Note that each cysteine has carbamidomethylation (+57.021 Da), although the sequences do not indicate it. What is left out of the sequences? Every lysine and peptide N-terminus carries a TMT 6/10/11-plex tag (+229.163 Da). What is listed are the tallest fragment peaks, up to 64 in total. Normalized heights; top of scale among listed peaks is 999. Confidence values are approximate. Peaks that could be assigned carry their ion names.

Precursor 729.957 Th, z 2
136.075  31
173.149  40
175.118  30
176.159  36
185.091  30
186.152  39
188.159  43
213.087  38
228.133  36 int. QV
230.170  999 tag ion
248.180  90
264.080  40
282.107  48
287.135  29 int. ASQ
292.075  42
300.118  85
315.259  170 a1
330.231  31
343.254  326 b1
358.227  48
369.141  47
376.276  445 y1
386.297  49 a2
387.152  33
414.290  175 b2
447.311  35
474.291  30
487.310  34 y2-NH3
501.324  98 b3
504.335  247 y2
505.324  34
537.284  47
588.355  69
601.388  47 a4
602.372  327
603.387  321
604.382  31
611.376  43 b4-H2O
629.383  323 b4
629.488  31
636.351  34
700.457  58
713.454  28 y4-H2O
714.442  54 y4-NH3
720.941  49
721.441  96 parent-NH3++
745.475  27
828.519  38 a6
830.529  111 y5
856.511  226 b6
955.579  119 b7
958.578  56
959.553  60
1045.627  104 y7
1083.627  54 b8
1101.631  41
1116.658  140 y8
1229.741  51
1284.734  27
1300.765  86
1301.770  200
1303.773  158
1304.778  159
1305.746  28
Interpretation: LASQVQVQK
Certainty: very strong, 99%
Modified residues: only the fixed ones | Elemental formula: C59[13C]8H117N15[15N]2O18 | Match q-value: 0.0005 | From protein: Exosome complex component 10 (Exosc10, P56960) | Position in protein: 726-734 | Measured neutral mass: 1457.899 Da | Residues whose order the peaks leave open: V5-Q6

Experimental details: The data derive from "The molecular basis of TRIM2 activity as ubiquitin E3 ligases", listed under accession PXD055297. Species in the dataset: Homo sapiens and Mus musculus. Lysis, reduction/alkylation, SP3 trypsin digestion, TMT isobaric labelling, pooling, offline high pH reversed-phase fractionation; nanoLC C18 with DDA on Orbitrap Fusion Lumos, positive mode. The sample: method: TMT isobaric labelling, high pH reversed-phase fractionation, nanoLC-MS/MS DDA; fraction: fraction 3. Digestion enzyme: trypsin. The peptide ions were fragmented by HCD.